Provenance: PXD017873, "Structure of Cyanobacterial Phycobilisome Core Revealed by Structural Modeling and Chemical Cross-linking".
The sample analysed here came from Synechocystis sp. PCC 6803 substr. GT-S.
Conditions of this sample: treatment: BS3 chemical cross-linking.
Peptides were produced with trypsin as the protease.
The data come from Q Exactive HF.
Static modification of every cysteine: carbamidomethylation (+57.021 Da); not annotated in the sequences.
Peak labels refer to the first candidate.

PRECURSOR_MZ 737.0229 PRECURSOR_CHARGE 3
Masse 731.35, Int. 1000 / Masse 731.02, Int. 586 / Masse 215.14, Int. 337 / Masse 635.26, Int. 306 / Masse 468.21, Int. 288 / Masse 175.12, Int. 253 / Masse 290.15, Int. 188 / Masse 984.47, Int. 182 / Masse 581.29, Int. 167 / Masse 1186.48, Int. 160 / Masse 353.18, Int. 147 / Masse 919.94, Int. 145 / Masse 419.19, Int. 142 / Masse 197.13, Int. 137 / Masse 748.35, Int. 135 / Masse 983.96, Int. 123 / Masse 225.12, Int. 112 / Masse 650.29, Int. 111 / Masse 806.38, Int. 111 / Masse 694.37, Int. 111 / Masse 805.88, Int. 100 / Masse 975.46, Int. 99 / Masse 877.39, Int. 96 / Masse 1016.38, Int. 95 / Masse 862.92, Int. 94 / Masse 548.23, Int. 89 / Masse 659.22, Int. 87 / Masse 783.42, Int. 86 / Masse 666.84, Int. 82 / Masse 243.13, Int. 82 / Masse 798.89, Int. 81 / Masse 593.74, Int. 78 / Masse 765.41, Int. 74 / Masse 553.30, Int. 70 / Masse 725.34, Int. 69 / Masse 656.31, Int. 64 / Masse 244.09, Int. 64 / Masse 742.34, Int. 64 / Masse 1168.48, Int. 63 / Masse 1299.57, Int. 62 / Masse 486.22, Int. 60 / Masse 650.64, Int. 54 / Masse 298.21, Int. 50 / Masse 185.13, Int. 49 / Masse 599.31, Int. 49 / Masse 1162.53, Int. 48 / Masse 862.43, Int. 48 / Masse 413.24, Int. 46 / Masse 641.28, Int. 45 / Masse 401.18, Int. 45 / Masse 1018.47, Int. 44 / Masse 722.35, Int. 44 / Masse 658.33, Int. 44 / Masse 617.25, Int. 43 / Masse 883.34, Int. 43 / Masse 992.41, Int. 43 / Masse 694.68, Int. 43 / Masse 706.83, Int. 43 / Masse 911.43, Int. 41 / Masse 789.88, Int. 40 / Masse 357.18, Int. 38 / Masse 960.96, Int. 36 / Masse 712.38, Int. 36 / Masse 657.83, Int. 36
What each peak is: no ion series assigned
Match: not identified
Precursor neutral mass: 2208.047 Da